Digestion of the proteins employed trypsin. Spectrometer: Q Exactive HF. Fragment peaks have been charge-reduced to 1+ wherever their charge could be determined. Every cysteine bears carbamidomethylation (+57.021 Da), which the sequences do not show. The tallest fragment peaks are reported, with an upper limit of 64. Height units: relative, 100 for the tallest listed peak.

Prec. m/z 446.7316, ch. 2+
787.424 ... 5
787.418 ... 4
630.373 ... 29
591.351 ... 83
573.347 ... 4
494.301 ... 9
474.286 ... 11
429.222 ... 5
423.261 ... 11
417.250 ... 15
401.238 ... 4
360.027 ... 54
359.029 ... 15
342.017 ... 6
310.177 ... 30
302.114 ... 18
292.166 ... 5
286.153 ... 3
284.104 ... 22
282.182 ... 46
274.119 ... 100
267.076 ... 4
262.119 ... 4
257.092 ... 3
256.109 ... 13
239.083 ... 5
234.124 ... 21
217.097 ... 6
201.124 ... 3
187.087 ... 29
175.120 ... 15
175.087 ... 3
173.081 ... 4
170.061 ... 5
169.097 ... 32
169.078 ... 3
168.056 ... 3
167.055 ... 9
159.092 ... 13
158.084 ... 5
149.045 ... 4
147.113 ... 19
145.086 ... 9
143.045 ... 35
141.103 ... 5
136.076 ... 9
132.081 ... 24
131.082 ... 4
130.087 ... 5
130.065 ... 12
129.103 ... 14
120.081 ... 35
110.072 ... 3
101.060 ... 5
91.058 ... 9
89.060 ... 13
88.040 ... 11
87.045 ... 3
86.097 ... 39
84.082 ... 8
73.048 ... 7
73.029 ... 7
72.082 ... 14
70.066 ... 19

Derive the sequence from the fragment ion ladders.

The precursor m/z of 446.7316 at charge 2+ translates to a neutral mass of 891.449 Da.

y series, C-terminal end first, starting from the mass of water plus a proton (19.018):
y1 147.113: +128.095 = K
y2 310.177: +163.064 = Y
y3 423.261: +113.084 = L/I
y4 494.301: +71.040 = A
y5 591.351: +97.050 = P
What remains between the final y ion and the whole peptide (MH+)? 301.10 = possibly D + W

Putting the steps together: (301.10 Da)PALYK. This is not a full sequence. Any L could be I.

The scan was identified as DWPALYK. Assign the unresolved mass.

301.10 = DW (calculated 301.106)
Peptide mass: 891.449 Da (calculated).

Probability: 99%
Fragment matches:
m/z 70.066: imm. P
m/z 84.082: imm. K-NH3
m/z 86.097: imm. L/I
m/z 88.040: a1
m/z 129.103: y1-H2O
m/z 130.087: y1-NH3
m/z 136.076: imm. Y
m/z 147.113: y1
m/z 159.092: imm. W
m/z 274.119: a2
m/z 282.182: internal PAL
m/z 284.104: b2-H2O
m/z 292.166: y2-H2O
m/z 302.114: b2
m/z 310.177: y2
m/z 423.261: y3
m/z 494.301: y4
m/z 591.351: y5